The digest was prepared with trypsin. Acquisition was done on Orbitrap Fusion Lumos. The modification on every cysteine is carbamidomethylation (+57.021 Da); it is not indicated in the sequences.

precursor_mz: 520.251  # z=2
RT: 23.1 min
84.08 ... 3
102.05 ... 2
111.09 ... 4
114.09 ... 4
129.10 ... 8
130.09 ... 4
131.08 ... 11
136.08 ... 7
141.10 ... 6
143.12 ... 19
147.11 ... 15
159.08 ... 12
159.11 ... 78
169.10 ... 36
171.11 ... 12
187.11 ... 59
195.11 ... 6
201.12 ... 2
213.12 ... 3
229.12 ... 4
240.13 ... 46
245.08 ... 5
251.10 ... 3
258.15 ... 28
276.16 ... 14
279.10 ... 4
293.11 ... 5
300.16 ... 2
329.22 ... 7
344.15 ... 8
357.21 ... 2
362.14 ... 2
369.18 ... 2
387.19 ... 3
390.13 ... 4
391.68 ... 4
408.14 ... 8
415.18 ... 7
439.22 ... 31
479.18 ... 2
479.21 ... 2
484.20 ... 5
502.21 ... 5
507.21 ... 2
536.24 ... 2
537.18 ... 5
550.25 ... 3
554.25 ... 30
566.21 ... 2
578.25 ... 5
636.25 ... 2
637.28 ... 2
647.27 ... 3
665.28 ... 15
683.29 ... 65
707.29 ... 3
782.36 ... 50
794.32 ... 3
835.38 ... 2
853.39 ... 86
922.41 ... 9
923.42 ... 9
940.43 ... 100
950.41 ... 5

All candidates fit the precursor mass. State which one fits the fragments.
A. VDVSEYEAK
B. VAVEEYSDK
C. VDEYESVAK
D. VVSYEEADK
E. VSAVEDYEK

E; VSAVEDYEK. Matched ions (b and y): 2 for A, 3 for B, 5 for C, 2 for D and 12 for E.

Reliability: 99%
Marked peaks:
m/z 84.08: K-NH3 immonium
m/z 102.05: E immonium
m/z 129.10: y_1-H2O
m/z 130.09: y_1-NH3
m/z 131.08: int. SA-CO
m/z 136.08: Y immonium
m/z 143.12: int. AV-CO
m/z 147.11: y_1
m/z 159.08: int. SA
m/z 159.11: a_2
m/z 169.10: b_2-H2O
m/z 171.11: int. AV
m/z 187.11: b_2
m/z 201.12: int. VE-CO
m/z 229.12: int. VE
m/z 240.13: b_3-H2O
m/z 245.08: int. ED
m/z 251.10: int. DY-CO
m/z 258.15: b_3
m/z 276.16: y_2
m/z 279.10: int. DY
m/z 293.11: int. YE
m/z 300.16: int. AVE
m/z 329.22: a_4
m/z 344.15: int. VED
m/z 357.21: b_4
m/z 387.19: int. SAVE
m/z 390.13: int. EDY-H2O
m/z 391.68: y_6^2
m/z 408.14: int. EDY
m/z 415.18: int. AVED
m/z 439.22: y_3
m/z 507.21: int. VEDY
m/z 536.24: y_4-H2O
m/z 537.18: int. EDYE
m/z 554.25: y_4
m/z 665.28: y_5-H2O
m/z 683.29: y_5
m/z 782.36: y_6
m/z 835.38: y_7-H2O
m/z 853.39: y_7
m/z 922.41: y_8-H2O
m/z 923.42: y_8-H2O isotope
m/z 940.43: y_8